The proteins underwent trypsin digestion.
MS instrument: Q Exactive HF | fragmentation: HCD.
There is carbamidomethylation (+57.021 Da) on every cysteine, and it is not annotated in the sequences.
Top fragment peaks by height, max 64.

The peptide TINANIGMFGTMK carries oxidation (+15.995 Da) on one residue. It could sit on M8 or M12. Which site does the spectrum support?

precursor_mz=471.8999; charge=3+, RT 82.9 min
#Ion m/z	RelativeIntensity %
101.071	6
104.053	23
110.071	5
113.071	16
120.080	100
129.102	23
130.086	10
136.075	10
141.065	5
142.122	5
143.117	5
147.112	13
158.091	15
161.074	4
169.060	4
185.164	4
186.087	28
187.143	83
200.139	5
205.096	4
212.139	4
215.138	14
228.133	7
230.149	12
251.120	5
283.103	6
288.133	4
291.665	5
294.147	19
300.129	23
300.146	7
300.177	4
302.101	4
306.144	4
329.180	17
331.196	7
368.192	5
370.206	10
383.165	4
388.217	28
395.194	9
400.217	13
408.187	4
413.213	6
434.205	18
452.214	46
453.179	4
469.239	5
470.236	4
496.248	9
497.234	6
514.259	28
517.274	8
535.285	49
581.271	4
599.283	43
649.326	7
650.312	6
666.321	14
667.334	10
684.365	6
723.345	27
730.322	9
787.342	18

The peptide is TINANIGMFGTM[+15.9949]K, with the modification on M12. Agreement with y(2) at 294.147, y(4) at 452.214 and y(5) at 599.283 is found for M12 but not for M8.

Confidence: 99%
Fragment assignments: 104.053 immonium M | 120.080 immonium F | 129.102 y(1)-H2O | 130.086 y(1)-NH3 | 147.112 y(1) | 158.091 NA-CO internal | 186.087 NA internal | 187.143 a(2) | 200.139 IN-CO internal | 205.096 FG internal | 215.138 b(2) | 228.133 IN internal | 230.149 y(2)-CH4SO | 288.133 FGT-H2O internal | 294.147 y(2) | 300.129 NAN internal | 300.146 y(5)²⁺ | 306.144 FGT internal | 329.180 b(3) | 331.196 y(3)-CH4SO | 388.217 y(4)-CH4SO | 395.194 y(3) | 400.217 b(4) | 413.213 INAN internal | 434.205 y(4)-H2O | 452.214 y(4) | 453.179 FGTM[+15.9949] internal | 496.248 b(5)-H2O | 497.234 b(5)-NH3 | 514.259 b(5) | 535.285 y(5)-CH4SO | 581.271 y(5)-H2O | 599.283 y(5) | 666.321 y(6)-CH4SO | 667.334 b(7)-NH3 | 684.365 b(7) | 723.345 y(7)-CH4SO | 730.322 y(6) | 787.342 y(7)